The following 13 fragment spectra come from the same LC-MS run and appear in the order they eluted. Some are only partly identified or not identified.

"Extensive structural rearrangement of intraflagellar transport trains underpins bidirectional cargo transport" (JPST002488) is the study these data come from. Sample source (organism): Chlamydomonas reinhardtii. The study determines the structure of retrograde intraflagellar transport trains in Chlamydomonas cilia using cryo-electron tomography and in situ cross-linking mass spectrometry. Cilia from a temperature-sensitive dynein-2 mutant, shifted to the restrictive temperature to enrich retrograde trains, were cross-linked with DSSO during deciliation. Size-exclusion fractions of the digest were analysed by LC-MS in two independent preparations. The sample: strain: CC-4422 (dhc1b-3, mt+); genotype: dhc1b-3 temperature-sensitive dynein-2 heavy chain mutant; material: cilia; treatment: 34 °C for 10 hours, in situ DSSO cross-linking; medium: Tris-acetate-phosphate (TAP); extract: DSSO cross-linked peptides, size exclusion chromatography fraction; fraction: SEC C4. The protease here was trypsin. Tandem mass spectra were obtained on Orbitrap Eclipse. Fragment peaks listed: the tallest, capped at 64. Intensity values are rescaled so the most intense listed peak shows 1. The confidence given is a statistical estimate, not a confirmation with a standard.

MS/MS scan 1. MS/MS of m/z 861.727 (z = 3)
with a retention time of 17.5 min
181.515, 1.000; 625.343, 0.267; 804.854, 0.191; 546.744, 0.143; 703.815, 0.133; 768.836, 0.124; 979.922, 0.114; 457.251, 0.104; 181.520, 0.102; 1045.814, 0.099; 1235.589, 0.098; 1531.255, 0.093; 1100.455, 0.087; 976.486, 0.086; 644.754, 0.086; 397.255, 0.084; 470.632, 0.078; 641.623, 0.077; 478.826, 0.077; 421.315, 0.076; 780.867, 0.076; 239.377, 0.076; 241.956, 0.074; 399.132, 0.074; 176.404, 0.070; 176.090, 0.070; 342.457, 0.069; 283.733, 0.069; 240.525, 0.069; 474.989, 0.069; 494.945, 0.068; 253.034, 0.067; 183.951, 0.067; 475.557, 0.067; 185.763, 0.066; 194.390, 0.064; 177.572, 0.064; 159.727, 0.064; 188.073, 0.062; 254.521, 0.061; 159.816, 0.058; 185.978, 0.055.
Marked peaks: 457.251 (y5) | 625.343 (y7 +PA) | 976.486 (y10 +STY) | 1235.589 (y13 +GMA) | 546.744 (b12 2+) | 768.836 (b17 2+) | 979.922 (b21 2+)
Candidate sequences: {"HHSSSVSGGQAGAQGGMASTYPAPGAGR": "60%"}
Measured neutral mass: 2582.159 Da

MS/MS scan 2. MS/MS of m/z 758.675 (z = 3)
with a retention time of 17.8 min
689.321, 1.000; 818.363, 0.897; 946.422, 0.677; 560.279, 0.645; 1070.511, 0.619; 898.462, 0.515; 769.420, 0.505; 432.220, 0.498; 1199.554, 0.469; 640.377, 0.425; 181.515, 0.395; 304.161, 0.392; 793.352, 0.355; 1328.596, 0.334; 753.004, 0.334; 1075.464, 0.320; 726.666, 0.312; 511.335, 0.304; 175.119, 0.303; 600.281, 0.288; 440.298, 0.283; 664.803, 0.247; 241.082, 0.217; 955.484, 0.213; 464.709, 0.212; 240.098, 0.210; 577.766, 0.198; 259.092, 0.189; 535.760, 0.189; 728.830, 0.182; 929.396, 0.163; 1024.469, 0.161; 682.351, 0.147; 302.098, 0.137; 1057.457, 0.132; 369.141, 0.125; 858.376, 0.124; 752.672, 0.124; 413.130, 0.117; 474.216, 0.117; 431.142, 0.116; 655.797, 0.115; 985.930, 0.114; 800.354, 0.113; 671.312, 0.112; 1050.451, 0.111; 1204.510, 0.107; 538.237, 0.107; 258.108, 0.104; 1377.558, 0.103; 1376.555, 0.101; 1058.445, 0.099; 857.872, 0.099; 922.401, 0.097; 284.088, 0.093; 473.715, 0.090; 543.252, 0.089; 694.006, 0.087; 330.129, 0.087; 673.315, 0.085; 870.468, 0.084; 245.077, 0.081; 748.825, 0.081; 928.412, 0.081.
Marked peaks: 175.119 (y1 +R) | 304.161 (y2 +E) | 432.220 (y3 +Q) | 560.279 (y4 +Q) | 689.321 (y5 +E) | 818.363 (y6 +E) | 946.422 (y7 +Q) | 473.715 (y7 2+) | 1075.464 (y8 +E) | 538.237 (y8 2+) | 1204.510 (y9 +E) | 1376.555 (y11 +GD) | 440.298 (b4) | 511.335 (b5 +A) | 640.377 (b6 +E) | 769.420 (b7 +E) | 898.462 (b8 +E) | 955.484 (b9 +G) | 1070.511 (b10 +D) | 535.760 (b10 2+) | 1199.554 (b11 +E) | 600.281 (b11 2+) | 1328.596 (b12 +E) | 664.803 (b12 2+) | 728.830 (b13 2+ +Q) | 793.352 (b14 2+ +E) | 857.872 (b15 2+ +E) | 985.930 (b17 2+ +QQ) | 1050.451 (b18 2+ +E) | 543.252 (y4-NH3) | 671.312 (y5-H2O) | 800.354 (y6-H2O) | 928.412 (y7-H2O) | 929.396 (y7-NH3) | 464.709 (y7-H2O 2+) | 1057.457 (y8-H2O) | 1058.445 (y8-NH3) | 655.797 (b12-H2O 2+) | 870.468 (a8) | 752.672 (prec-H2O 3+) | 753.004 (prec-NH3 3+) | 240.098 (internal EQ-H2O) | 241.082 (internal EE-H2O) | 245.077 (internal DE) | 258.108 (internal EQ) | 259.092 (internal EE) | 284.088 (internal EGD-H2O) | 302.098 (internal EGD) | 330.129 (internal AEE) | 431.142 (internal EEGD) | 858.376 (b15 2+ isotope) | 1377.558 (y11 isotope)
Candidate sequences: {"LRAVAEEEGDEEQEEQQER": "99%"}
Molecular formula: C90H144N28O41 | Measured neutral mass: 2273.003 Da | Order not fixed by the main ion series: L1-V4

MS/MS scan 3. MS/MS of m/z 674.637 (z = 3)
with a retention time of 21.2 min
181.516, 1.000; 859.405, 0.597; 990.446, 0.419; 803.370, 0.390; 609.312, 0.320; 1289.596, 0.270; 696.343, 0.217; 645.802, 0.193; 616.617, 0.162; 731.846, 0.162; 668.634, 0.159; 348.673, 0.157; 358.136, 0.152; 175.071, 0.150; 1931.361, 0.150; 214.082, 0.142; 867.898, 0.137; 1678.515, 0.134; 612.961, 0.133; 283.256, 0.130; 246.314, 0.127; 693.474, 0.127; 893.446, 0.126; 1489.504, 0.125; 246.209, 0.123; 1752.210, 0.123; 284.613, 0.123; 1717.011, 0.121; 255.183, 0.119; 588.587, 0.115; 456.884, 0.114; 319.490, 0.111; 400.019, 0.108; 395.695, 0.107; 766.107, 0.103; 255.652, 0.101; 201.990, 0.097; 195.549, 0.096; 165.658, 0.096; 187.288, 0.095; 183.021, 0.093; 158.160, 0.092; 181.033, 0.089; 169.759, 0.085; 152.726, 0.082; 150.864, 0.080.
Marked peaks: 609.312 (y5) | 696.343 (y6 +S) | 348.673 (y6 2+) | 859.405 (y7 +Y) | 990.446 (y8 +M) | 1289.596 (y11 +GEI) | 803.370 (y15 2+) | 616.617 (y18 3+ +GGQ) | 175.071 (b2 +SS) | 214.082 (b3-H2O) | 668.634 (prec-H2O 3+)
Candidate sequences: {"SSGGQGSATGEIMYSPHEAR": "90%"}
Molecular formula: C82H128N26O32S | Measured neutral mass: 2020.889 Da | Order not fixed by the main ion series: G3-Q5, G6-T9, G10-I12, P16-R20

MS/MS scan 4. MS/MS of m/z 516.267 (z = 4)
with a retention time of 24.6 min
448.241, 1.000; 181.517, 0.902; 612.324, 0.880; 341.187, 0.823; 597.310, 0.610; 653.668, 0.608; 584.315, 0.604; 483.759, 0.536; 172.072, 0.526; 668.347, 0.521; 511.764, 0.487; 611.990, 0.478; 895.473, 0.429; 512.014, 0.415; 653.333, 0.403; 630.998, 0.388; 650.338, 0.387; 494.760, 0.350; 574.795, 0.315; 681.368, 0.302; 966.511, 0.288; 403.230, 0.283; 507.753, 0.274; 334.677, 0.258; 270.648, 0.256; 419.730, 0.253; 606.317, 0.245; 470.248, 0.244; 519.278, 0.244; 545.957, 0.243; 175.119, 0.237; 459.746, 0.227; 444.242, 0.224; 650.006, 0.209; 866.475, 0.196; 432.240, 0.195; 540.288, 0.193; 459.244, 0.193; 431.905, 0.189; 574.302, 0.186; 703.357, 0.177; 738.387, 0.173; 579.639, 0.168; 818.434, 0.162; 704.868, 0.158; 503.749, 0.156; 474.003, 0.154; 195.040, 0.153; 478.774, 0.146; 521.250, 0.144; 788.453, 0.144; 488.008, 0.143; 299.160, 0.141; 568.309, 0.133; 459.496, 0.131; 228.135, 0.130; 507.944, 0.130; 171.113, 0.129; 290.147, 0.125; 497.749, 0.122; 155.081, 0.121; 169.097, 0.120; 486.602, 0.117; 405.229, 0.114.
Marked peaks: 175.119 (y1 +R) | 290.147 (y2 +D) | 403.230 (y3 +L) | 540.288 (y4 +H) | 270.648 (y4 2+) | 597.310 (y5 +G) | 299.160 (y5 2+) | 668.347 (y6 +A) | 334.677 (y6 2+) | 419.730 (y8 2+ +GL) | 895.473 (y9 +G) | 448.241 (y9 2+) | 966.511 (y10 +A) | 483.759 (y10 2+) | 519.278 (y11 2+ +A) | 431.905 (y13 3+ +KQ) | 704.868 (y14 2+ +D) | 470.248 (y14 3+) | 507.944 (y15 3+ +I) | 818.434 (y16 2+ +N) | 545.957 (y16 3+) | 579.639 (y17 3+ +T) | 611.990 (y18 3+ +P) | 459.244 (y18 4+) | 630.998 (y19 3+ +G) | 650.006 (y20 3+ +G) | 172.072 (b2 +NG) | 650.338 (y6-H2O) | 574.302 (y12-H2O 2+) | 574.795 (y12-NH3 2+) | 511.764 (prec-H2O 4+) | 512.014 (prec-NH3 4+) | 155.081 (internal GP) | 171.113 (internal GL) | 228.135 (internal NI) | 432.240 (y13 3+ isotope) | 459.496 (y18 4+ isotope) | 459.746 (y18 4+ 2nd isotope) | 612.324 (y18 3+ isotope)
Candidate sequences: {"NGGPTNIDKQAAGGLAGHLDR": "99%"}
Molecular formula: C85H140N30O30 | Measured neutral mass: 2061.039 Da | Order not fixed by the main ion series: K9-Q10, G14-L15

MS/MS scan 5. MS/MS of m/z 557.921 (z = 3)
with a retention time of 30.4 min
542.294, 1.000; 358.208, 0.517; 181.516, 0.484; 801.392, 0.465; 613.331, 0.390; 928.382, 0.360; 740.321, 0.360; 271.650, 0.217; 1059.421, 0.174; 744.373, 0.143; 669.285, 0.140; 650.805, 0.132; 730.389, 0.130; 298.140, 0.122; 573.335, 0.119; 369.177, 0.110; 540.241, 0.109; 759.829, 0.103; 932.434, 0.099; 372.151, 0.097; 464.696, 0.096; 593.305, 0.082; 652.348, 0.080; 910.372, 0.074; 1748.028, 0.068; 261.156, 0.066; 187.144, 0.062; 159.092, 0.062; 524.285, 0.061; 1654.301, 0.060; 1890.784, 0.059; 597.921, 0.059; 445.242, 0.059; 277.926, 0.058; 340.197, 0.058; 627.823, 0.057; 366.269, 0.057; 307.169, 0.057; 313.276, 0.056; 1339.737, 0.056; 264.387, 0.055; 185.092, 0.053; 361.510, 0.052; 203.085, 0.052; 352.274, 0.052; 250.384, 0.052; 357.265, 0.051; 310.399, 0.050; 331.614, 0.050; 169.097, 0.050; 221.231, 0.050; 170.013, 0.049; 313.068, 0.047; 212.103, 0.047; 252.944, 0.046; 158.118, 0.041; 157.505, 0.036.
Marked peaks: 261.156 (y3 +GGK) | 358.208 (y4 +P) | 445.242 (y5 +S) | 542.294 (y6 +P) | 271.650 (y6 2+) | 613.331 (y7 +A) | 307.169 (y7 2+) | 744.373 (y8 +M) | 801.392 (y9 +G) | 932.434 (y10 +M) | 650.805 (y14 2+) | 372.151 (b5) | 540.241 (b7 +PA) | 669.285 (b8 +E) | 740.321 (b9 +A) | 928.382 (b11 +MG) | 1059.421 (b12 +M) | 340.197 (y4-H2O) | 524.285 (y6-H2O) | 910.372 (b11-H2O) | 169.097 (internal PA) | 185.092 (internal PS) | 203.085 (internal AM) | 212.103 (internal PGG) | 298.140 (internal EPA) | 369.177 (internal PAEA)
Candidate sequences: {"AGGGEPAEAMGMAPSPGGK": "99%"}
Molecular formula: C68H110N20O25S2 | Measured neutral mass: 1670.741 Da | Order not fixed by the main ion series: A1-E5, P6-A7, G17-K19

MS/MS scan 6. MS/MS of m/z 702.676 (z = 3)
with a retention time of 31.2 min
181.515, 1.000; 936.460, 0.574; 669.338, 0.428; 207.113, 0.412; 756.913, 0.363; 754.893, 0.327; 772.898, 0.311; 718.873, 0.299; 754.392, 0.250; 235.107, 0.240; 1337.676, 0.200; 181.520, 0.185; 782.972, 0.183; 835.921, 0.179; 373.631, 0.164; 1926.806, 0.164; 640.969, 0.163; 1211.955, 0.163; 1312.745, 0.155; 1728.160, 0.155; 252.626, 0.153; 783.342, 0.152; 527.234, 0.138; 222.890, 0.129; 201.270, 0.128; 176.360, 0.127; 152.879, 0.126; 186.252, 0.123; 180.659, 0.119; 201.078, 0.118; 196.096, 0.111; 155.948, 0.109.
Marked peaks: 1337.676 (y12) | 669.338 (y12 2+) | 718.873 (y13 2+ +V) | 754.392 (y14 2+ +A) | 835.921 (y15 2+ +Y) | 936.460 (y17 2+ +SN) | 235.107 (b2 +AY) | 207.113 (a2) | 754.893 (y14 2+ isotope)
Candidate sequences: {"AYSNYAVGYNNVKVDEATK": "90%"}
Molecular formula: C93H140N24O32 | Measured neutral mass: 2105.006 Da | Order not fixed by the main ion series: A1-Y2, S3-N4, G8-K19

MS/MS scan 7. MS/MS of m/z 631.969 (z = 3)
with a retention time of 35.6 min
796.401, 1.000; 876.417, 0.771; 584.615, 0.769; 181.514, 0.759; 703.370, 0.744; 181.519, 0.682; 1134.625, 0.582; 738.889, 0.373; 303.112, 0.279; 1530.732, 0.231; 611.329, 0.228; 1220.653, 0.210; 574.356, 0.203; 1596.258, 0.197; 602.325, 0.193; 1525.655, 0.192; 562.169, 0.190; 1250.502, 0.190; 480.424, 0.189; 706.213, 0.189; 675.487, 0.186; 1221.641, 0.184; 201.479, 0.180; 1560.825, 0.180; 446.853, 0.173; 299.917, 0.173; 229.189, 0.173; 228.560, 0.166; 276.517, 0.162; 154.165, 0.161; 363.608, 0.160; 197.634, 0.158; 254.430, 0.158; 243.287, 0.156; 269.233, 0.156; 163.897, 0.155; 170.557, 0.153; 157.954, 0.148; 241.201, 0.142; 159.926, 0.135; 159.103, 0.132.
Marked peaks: 574.356 (y5) | 1220.653 (y11) | 703.370 (y13 2+ +GQ) | 738.889 (y14 2+ +A) | 796.401 (y15 2+ +D) | 876.417 (y16 2+ +C[Carbamidomethyl]) | 584.615 (y16 3+) | 303.112 (b3 +AAC[Carbamidomethyl])
Candidate sequences: {"AAC[Carbamidomethyl]DAGQSPSEFVEGLKK": "90%"}
Molecular formula: C80H128N22O29S | Measured neutral mass: 1892.885 Da | Order not fixed by the main ion series: G6-Q7, S8-V13, E14-K18

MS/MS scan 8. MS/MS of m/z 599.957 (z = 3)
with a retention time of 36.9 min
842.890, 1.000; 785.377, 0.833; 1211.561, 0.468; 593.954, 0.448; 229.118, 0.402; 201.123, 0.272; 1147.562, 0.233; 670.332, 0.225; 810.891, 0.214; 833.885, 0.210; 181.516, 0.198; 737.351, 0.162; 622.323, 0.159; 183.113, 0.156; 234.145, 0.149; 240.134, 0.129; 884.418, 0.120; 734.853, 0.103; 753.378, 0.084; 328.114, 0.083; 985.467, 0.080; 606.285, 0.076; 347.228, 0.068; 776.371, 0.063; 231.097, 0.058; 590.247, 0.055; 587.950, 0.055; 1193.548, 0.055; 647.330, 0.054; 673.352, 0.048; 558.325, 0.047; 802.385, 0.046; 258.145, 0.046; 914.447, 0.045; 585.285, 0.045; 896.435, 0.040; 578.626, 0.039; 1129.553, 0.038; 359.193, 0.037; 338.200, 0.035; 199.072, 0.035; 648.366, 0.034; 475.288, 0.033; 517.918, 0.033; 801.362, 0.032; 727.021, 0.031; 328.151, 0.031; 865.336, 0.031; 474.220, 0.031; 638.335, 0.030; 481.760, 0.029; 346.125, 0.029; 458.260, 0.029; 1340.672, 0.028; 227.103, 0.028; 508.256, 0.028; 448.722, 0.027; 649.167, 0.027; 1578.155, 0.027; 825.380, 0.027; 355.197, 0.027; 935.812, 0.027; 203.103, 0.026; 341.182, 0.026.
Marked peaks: 234.145 (y2 +SK) | 347.228 (y3 +L) | 475.288 (y4 +Q) | 622.323 (y5 +M[Oxidation]) | 737.351 (y6 +D) | 884.418 (y7 +F) | 985.467 (y8 +T) | 1211.561 (y10 +PE) | 606.285 (y10 2+) | 670.332 (y11 2+ +K) | 734.853 (y12 2+ +E) | 785.377 (y13 2+ +T) | 842.890 (y14 2+ +D) | 229.118 (b2 +ID) | 914.447 (b8) | 458.260 (y4-NH3) | 558.325 (y5-CH4SO) | 673.352 (y6-CH4SO) | 1147.562 (y10-CH4SO) | 1193.548 (y10-H2O) | 638.335 (y11-CH4SO 2+) | 753.378 (y13-CH4SO 2+) | 776.371 (y13-H2O 2+) | 810.891 (y14-CH4SO 2+) | 833.885 (y14-H2O 2+) | 896.435 (b8-H2O) | 448.722 (b8-H2O 2+) | 201.123 (a2) | 578.626 (prec-CH4SO 3+) | 593.954 (prec-H2O 3+) | 203.103 (internal TE-CO) | 227.103 (internal PE) | 231.097 (internal TE) | 240.134 (internal EK-H2O) | 258.145 (internal EK) | 328.114 (internal DTE-H2O) | 328.151 (internal PET) | 341.182 (internal TEK-H2O) | 346.125 (internal DTE) | 355.197 (internal EKP) | 359.193 (internal TEK) | 474.220 (internal DTEK) | 590.247 (internal PETFD)
Candidate sequences: {"IDTEKPETFDM[Oxidation]QLSK": "99%"}
Molecular formula: C77H124N18O29S | Measured neutral mass: 1796.849 Da | Order not fixed by the main ion series: P6-E7, S14-K15

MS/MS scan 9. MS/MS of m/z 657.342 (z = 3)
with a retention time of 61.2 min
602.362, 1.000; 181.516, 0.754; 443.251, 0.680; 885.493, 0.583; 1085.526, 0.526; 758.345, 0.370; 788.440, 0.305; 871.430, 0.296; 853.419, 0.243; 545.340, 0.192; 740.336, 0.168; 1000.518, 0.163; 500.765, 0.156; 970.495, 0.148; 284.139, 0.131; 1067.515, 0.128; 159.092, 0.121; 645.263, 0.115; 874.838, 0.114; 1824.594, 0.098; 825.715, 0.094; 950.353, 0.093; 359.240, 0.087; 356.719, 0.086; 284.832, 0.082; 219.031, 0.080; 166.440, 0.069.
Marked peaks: 359.240 (y3 +IAR) | 545.340 (y5 +SV) | 602.362 (y6 +G) | 788.440 (y7 +W) | 885.493 (y8 +P) | 443.251 (y8 2+) | 1000.518 (y9 +D) | 500.765 (y9 2+) | 645.263 (b6) | 758.345 (b7 +I) | 871.430 (b8 +I) | 970.495 (b9 +V) | 1085.526 (b10 +D) | 740.336 (b7-H2O) | 853.419 (b8-H2O) | 1067.515 (b10-H2O) | 284.139 (internal PW) | 159.092 (imm W)
Candidate sequences: {"ESYGHAIIVDPWGSVIAR": "99%"}
Molecular formula: C90H136N24O26 | Measured neutral mass: 1969.004 Da | Order not fixed by the main ion series: E1-A6, S14-V15, I16-R18

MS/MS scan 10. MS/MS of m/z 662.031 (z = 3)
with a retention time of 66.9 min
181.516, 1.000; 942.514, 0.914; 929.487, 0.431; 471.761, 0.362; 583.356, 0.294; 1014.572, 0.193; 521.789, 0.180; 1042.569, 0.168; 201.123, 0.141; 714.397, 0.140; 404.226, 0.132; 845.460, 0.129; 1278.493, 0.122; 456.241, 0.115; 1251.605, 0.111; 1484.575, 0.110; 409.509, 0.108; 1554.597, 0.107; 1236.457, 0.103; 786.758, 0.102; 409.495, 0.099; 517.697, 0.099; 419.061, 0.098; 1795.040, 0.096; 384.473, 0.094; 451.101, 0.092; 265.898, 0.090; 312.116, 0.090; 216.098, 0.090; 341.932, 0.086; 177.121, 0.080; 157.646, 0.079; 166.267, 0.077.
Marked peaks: 845.460 (y7) | 942.514 (y8 +P) | 471.761 (y8 2+) | 583.356 (b5) | 714.397 (b6 +M) | 929.487 (b8 +SQ) | 1042.569 (b9 +L) | 521.789 (b9 2+) | 456.241 (b8-H2O 2+) | 1014.572 (a9) | 216.098 (internal SQ)
Candidate sequences: {"RIAELMSQLPLELDVEK": "90%"}
Molecular formula: C87H150N22O28S | Measured neutral mass: 1983.071 Da | Order not fixed by the main ion series: R1-L5, S7-Q8, L11-K17

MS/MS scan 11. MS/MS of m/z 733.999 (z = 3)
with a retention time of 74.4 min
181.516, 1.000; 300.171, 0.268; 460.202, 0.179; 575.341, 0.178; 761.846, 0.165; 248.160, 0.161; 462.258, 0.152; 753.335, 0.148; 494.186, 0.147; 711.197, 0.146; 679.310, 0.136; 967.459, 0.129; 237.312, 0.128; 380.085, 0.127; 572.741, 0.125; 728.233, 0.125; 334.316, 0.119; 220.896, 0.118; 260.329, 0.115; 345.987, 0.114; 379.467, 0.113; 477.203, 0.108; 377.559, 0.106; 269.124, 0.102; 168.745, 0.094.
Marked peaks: 248.160 (y2 +TK) | 462.258 (y4 +DV) | 575.341 (y5 +I) | 967.459 (y8 +NM[Oxidation]M) | 761.846 (y14 2+) | 300.171 (b2 +IW) | 460.202 (b3 +C[Carbamidomethyl]) | 753.335 (y14-NH3 2+) | 494.186 (internal WC[Carbamidomethyl]F)
Candidate sequences: {"IWC[Carbamidomethyl]FAPDTNGANM[Oxidation]MIDVTK": "50%", "IWC[Carbamidomethyl]FAPDTNGANMM[Oxidation]IDVTK": "40%"}
Measured neutral mass: 2198.975 Da

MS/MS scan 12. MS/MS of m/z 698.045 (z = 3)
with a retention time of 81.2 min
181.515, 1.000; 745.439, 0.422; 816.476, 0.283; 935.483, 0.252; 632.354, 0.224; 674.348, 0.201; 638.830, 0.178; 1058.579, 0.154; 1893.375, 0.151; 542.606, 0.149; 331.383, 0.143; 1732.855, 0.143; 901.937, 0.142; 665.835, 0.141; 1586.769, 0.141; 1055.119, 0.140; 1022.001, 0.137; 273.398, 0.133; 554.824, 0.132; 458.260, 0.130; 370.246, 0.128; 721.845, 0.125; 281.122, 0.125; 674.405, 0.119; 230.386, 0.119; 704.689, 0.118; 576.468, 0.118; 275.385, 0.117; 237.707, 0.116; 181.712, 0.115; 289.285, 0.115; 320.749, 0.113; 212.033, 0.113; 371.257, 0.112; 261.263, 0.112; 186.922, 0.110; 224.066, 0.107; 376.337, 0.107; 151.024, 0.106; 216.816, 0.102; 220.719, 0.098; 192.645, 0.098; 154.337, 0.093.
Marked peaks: 632.354 (y6) | 745.439 (y7 +I) | 816.476 (y8 +A) | 1058.579 (y10 +NQ) | 935.483 (b9) | 638.830 (b12 2+ +VNQ) | 674.348 (b13 2+ +A) | 665.835 (b13-NH3 2+)
Candidate sequences: {"KSYDGAVTLVNQAIMALAAR": "90%"}
Molecular formula: C91H154N26O28S | Measured neutral mass: 2091.113 Da | Order not fixed by the main ion series: K1-L9, N11-Q12, M15-R20

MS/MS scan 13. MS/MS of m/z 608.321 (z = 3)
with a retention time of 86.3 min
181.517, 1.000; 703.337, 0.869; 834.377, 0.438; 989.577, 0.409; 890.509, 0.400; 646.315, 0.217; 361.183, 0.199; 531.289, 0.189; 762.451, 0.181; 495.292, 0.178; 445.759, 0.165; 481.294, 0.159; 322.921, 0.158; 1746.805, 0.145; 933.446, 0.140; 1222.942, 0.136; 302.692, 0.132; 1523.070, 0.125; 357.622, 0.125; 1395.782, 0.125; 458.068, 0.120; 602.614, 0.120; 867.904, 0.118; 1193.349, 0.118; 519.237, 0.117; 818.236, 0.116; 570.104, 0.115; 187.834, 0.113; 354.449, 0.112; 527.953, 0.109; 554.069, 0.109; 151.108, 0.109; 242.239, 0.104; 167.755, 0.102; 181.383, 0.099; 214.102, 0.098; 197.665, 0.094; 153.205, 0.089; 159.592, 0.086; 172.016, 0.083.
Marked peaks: 361.183 (y3 +GER) | 531.289 (y5 +GL) | 646.315 (y6 +D) | 703.337 (y7 +G) | 834.377 (y8 +M) | 933.446 (y9 +V) | 762.451 (b7) | 890.509 (b8 +Q) | 445.759 (b8 2+) | 989.577 (b9 +V) | 495.292 (b9 2+)
Candidate sequences: {"DGLLHLLQVMGDGLGER": "90%"}
Molecular formula: C78H131N23O25S | Measured neutral mass: 1821.941 Da | Order not fixed by the main ion series: D1-L7, G13-L14, G15-R17